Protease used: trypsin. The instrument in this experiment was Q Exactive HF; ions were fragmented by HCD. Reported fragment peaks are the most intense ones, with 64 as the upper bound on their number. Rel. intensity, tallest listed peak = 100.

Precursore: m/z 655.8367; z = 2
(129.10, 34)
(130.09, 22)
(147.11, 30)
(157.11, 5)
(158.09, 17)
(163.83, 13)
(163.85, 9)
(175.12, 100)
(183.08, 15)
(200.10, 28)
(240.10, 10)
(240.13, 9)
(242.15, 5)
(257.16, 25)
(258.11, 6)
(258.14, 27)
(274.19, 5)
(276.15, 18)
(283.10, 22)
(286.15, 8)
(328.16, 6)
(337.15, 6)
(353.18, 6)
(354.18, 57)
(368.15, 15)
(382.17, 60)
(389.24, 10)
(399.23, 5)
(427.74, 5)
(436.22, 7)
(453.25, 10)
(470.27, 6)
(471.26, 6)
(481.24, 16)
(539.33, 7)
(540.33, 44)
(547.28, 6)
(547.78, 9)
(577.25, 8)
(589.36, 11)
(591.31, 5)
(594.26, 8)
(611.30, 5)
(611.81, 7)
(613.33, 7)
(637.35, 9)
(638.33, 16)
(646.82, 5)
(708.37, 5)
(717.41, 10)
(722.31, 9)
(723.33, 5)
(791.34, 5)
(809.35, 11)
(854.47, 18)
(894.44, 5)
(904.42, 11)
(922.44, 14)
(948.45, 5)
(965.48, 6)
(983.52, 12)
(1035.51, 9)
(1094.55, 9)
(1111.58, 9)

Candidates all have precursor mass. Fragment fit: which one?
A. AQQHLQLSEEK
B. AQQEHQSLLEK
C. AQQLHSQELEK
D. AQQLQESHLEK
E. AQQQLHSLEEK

B

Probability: 99%
Peaks accounted for: {"147.11": "y1", "276.15": "y2", "389.24": "y3", "589.36": "y5", "717.41": "y6", "854.47": "y7", "427.74": "y7 2+", "983.52": "y8", "1111.58": "y9", "200.10": "b2", "328.16": "b3", "594.26": "b5", "722.31": "b6", "809.35": "b7", "922.44": "b8", "1035.51": "b9", "129.10": "y1-H2O", "130.09": "y1-NH3", "258.14": "y2-H2O", "1094.55": "y9-NH3", "547.28": "y9-H2O 2+", "547.78": "y9-NH3 2+", "611.81": "y10-NH3 2+", "183.08": "b2-NH3", "791.34": "b7-H2O", "904.42": "b8-H2O", "894.44": "a8"}